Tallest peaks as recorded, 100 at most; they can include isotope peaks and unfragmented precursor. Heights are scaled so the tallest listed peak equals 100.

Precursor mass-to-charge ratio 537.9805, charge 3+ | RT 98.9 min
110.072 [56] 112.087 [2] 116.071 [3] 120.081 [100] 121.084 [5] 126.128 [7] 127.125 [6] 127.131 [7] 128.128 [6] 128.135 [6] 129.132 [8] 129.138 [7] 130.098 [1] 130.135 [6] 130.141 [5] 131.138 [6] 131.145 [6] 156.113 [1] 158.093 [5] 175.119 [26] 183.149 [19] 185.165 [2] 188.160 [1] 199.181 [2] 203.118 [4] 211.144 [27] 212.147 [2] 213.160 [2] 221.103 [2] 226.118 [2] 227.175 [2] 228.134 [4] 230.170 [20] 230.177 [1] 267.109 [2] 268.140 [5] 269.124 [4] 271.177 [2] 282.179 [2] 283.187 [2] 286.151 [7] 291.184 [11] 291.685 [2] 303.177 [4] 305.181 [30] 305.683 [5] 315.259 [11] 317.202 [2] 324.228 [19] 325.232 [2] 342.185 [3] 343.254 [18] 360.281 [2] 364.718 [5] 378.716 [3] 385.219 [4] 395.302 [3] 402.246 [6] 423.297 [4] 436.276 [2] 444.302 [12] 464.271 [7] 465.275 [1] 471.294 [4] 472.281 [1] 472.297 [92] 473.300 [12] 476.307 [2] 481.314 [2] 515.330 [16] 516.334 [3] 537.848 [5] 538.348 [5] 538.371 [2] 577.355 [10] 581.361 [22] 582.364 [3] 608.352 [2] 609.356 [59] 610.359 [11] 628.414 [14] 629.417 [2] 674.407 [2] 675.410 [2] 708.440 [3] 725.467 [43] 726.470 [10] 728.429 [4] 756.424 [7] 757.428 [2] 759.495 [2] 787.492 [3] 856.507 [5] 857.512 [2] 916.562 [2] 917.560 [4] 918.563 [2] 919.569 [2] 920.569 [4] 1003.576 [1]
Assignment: (+229.16)-IEHFMPLLVQR
Conf.: secure
Modifications: a TMT 6/10/11-plex tag on the N-terminus
Elemental formula: C72[13C]4H123N18[15N]O17S
Theoretical neutral mass: 1610.9170 Da
Precursor mass error: +1.7 ppm
Explained intensity: 86%
Bond coverage: 10 of 10
Source protein: AP-1 complex subunit mu-2 (AP1M2, Q9Y6Q5)
Position in protein: 30-40
Species: Homo sapiens
Ion assignments: 175.119 y1 | 303.177 y2 | 402.246 y3 | 515.330 y4 | 628.414 y5 | 725.467 y6 | 856.507 y7 | 1003.576 y8 | 343.254 b1 | 472.297 b2 | 609.356 b3 | 305.181 b3^2 | 756.424 b4 | 378.716 b4^2 | 158.093 y1-17 | 286.151 y2-17 | 385.219 y3-17 | 708.440 y6-17 | 315.259 a1 | 444.302 a2 | 581.361 a3 | 728.429 a4 | 183.149 int(PL-28) | 185.165 int(LV-28) | 199.181 int(LL-28) | 211.144 int(PL) | 213.160 int(LV) | 227.175 int(LL) | 228.134 int(VQ) | 267.109 int(EH) | 324.228 int(PLL) | 342.185 int(MPL) | 423.297 int(PLLV) | 110.072 immonium H | 112.087 immonium R-17 | 120.081 immonium F | 230.170 whole tag | 126.128 reporter | 127.125 reporter | 127.131 reporter | 128.128 reporter | 128.135 reporter | 129.132 reporter | 129.138 reporter | 130.135 reporter | 130.141 reporter | 131.138 reporter | 131.145 reporter | 121.084 immonium F isotope | 212.147 int(PL) isotope | 305.683 b3^2 isotope | 325.232 int(PLL) isotope | 473.300 b2 isotope | 516.334 y4 isotope | 582.364 a3 isotope | 610.359 b3 isotope | 629.417 y5 isotope | 726.470 y6 isotope | 757.428 b4 isotope | 857.512 y7 isotope

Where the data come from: Source organism: Homo sapiens. Experimental condition: run type: fraction series; material: cells; fraction: 8. Peptides were produced with trypsin as the protease. Instrument used: Q Exactive HF. Fragmentation used: HCD.